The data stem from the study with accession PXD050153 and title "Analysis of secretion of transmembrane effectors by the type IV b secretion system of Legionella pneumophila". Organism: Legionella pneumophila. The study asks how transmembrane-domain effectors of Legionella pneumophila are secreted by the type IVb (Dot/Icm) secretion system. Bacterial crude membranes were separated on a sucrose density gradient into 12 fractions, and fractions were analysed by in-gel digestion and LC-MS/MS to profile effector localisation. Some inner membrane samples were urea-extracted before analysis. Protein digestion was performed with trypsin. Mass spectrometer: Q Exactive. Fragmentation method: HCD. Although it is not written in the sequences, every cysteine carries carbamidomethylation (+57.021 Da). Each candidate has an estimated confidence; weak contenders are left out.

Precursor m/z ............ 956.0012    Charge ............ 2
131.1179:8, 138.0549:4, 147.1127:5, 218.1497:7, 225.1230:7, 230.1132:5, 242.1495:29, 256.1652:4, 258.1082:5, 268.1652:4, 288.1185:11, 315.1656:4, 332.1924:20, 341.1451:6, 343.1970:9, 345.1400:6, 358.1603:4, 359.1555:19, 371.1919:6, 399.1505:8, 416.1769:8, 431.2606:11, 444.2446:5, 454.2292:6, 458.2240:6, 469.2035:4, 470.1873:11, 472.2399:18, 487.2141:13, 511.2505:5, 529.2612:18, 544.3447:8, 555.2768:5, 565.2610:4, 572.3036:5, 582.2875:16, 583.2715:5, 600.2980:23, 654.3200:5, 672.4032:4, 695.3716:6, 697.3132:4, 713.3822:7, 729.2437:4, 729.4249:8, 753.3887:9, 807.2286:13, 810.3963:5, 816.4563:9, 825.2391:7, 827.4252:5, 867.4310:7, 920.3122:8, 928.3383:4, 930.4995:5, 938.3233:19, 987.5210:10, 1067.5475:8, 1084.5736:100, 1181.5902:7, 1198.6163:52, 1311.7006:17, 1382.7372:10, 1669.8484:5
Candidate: IQTDAAINPGNSGGALVNAK
Estimated confidence: very high, 99%
Mods: none
Neutral mass: 1909.988 Da
Cleavage: one end was not made by the enzyme
Annotated peaks:
131.1179:8 ?, 138.0549:4 ?, 147.1127:5 y1, 218.1497:7 y2, 225.1230:7 b2-NH3, 230.1132:5 internal QT, 242.1495:29 b2, 256.1652:4 internal AAI, 258.1082:5 internal DAA, 268.1652:4 ?, 288.1185:11 internal TDA, 315.1656:4 y3-NH3, 332.1924:20 y3, 341.1451:6 ?, 343.1970:9 b3, 345.1400:6 internal QTD, 358.1603:4 ?, 359.1555:19 internal TDAA, 371.1919:6 internal DAAI, 399.1505:8 ?, 416.1769:8 internal QTDA, 431.2606:11 y4, 444.2446:5 ?, 454.2292:6 ?, 458.2240:6 b4, 469.2035:4 ?, 470.1873:11 ?, 472.2399:18 ?, 487.2141:13 ?, 511.2505:5 b5-H2O, 529.2612:18 b5, 544.3447:8 y5, 555.2768:5 ?, 565.2610:4 ?, 572.3036:5 a6, 582.2875:16 b6-H2O, 583.2715:5 b6-NH3, 600.2980:23 b6, 654.3200:5 ?, 672.4032:4 y7, 695.3716:6 b7-H2O, 697.3132:4 ?, 713.3822:7 b7, 729.2437:4 ?, 729.4249:8 y8, 753.3887:9 ?, 807.2286:13 ?, 810.3963:5 b8-NH3, 816.4563:9 y9, 825.2391:7 ?, 827.4252:5 b8, 867.4310:7 ?, 920.3122:8 ?, 928.3383:4 ?, 930.4995:5 y10, 938.3233:19 ?, 987.5210:10 y11, 1067.5475:8 y12-NH3, 1084.5736:100 y12, 1181.5902:7 y13-NH3, 1198.6163:52 y13, 1311.7006:17 y14, 1382.7372:10 y15, 1669.8484:5 y18